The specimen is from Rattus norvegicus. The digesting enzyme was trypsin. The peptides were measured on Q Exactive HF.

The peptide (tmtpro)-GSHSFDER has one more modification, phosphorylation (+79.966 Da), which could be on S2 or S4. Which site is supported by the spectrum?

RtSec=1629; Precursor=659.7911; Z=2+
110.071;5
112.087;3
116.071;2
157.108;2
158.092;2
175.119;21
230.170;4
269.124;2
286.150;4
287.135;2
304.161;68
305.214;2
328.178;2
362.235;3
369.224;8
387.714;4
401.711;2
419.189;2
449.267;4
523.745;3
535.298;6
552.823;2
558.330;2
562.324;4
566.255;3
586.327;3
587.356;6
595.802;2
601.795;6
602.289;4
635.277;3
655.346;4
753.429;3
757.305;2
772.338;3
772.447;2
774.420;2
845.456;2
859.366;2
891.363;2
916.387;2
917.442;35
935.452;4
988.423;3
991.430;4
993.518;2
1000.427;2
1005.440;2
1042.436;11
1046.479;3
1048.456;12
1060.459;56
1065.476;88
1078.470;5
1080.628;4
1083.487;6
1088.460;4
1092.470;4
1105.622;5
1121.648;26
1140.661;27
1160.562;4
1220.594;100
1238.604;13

S4 is the modified position, so the peptide reads (tmtpro)-GSHS(ph)FDER. Checked against b2 at 449.267 and b3 at 586.327: S4 fits, no fit for S2.

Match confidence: 99%
Annotated peaks:
| m/z | ion |
|---|---|
| 175.119 | y1 |
| 304.161 | y2 |
| 419.189 | y3 |
| 566.255 | y4 |
| 362.235 | b1 |
| 449.267 | b2 |
| 586.327 | b3 |
| 157.108 | y1-H2O |
| 158.092 | y1-NH3 |
| 286.150 | y2-H2O |
| 287.135 | y2-NH3 |
| 635.277 | y5-H3PO4 |
| 772.338 | y6-H3PO4 |
| 859.366 | y7-H3PO4 |
| 655.346 | b4-H3PO4 |
| 328.178 | b4-H3PO4++ |
| 401.711 | b5-H3PO4++ |
| 917.442 | b6-H3PO4 |
| 1046.479 | b7-H3PO4 |
| 523.745 | b7-H3PO4++ |
| 558.330 | a3 |
| 110.071 | immonium H |
| 112.087 | immonium R-NH3 |
| 305.214 | intact tag |